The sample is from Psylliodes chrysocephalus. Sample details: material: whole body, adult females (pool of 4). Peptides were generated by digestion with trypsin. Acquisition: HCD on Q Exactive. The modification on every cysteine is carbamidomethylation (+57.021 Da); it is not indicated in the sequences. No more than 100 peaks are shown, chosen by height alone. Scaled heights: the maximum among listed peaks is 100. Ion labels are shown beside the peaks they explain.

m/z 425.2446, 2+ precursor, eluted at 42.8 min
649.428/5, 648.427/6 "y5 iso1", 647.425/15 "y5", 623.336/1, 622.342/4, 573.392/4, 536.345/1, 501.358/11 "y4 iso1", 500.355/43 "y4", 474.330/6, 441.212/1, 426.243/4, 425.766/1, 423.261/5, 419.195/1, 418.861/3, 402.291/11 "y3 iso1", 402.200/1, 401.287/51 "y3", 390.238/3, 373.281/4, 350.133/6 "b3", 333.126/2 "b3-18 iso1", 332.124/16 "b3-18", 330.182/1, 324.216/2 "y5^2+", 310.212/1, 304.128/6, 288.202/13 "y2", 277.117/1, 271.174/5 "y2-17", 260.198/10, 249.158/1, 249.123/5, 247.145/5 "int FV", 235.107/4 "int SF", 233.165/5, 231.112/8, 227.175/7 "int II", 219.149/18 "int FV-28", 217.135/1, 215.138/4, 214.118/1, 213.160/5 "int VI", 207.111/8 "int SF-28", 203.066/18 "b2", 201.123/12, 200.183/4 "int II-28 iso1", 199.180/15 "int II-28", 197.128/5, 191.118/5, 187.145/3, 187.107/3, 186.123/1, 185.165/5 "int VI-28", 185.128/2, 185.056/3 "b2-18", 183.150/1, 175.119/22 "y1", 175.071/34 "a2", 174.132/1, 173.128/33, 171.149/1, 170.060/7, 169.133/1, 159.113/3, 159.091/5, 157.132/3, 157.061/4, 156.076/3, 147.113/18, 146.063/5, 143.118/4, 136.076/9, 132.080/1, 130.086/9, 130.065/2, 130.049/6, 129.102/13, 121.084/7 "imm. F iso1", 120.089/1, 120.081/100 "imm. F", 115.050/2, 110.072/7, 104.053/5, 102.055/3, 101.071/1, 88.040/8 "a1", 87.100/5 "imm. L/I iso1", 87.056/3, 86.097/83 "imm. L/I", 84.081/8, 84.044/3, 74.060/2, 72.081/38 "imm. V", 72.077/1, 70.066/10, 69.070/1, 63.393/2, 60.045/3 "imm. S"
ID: DSFVIIR (confidence 0.95)
Mods: none
Matched intensity: 66%
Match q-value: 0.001
Source protein: Winged helix-turn-helix domain-containing protein (PSYICH_LOCUS12359, A0A9P0GDE2)
Position in protein: 534-540
Protein's organism: Psylliodes chrysocephalus
Neutral mass: 848.475 Da
Residues the ladder does not order: D1-S2